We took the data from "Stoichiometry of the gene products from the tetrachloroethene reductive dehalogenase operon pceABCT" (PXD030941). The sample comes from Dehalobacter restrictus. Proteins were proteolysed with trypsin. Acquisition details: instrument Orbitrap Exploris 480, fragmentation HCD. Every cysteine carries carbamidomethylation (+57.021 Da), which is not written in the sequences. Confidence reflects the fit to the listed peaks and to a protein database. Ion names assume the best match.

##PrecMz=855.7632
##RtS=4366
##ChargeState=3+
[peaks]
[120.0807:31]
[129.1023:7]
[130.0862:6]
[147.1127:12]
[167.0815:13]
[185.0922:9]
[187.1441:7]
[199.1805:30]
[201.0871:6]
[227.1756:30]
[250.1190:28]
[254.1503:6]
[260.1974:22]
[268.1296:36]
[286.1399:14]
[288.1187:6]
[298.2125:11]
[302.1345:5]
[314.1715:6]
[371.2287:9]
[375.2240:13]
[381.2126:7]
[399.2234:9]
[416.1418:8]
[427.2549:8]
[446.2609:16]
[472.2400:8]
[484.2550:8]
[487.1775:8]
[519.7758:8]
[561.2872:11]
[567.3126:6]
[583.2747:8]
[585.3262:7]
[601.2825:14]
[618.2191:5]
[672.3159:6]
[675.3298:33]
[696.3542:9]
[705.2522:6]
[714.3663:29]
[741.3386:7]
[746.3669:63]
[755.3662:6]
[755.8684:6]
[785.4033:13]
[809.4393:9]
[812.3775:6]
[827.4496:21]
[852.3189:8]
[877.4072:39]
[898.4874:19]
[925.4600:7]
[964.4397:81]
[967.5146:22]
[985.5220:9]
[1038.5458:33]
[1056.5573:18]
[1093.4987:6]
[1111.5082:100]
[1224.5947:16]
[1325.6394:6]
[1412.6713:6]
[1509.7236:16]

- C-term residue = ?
  It is lysine (K).

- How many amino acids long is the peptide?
  Number of residues: 25.

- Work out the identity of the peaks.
  120.0807 is immonium F, 129.1023 is y1-H2O, 130.0862 is y1-NH3, 147.1127 is y1, 167.0815 is internal-PS-H2O, 185.0922 is internal-PS, 199.1805 is a2, 201.0871 is internal-AE, 227.1756 is b2, 260.1974 is y2, 268.1296 is internal-PST-H2O, 286.1399 is internal-PST, 288.1187 is internal-ETG, 298.2125 is b3, 302.1345 is internal-AET, 314.1715 is internal-LAE, 375.2240 is y3, 399.2234 is internal-PSTI, 416.1418 is internal-NDAD, 427.2549 is b4, 446.2609 is y4, 561.2872 is y5, 567.3126 is b6-H2O, 585.3262 is b6, 675.3298 is y6, 696.3542 is b7-H2O, 714.3663 is b7, 746.3669 is y7, 755.3662 is y14++, 755.8684 is y14++ 13C, 809.4393 is b8-H2O, 827.4496 is b8, 877.4072 is y8, 898.4874 is b9, 964.4397 is y9, 967.5146 is b10-H2O, 985.5220 is b10, 1038.5458 is b11-H2O, 1056.5573 is b11, 1093.4987 is y10-H2O, 1111.5082 is y10, 1224.5947 is y11, 1325.6394 is y12, 1412.6713 is y13, 1509.7236 is y14

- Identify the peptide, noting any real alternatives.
  ILAETGELASAPSTIFSMANDADLK
Estimated probability: 99%

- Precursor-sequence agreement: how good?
  Calculated m/z: 855.7633; error: -0.1 ppm.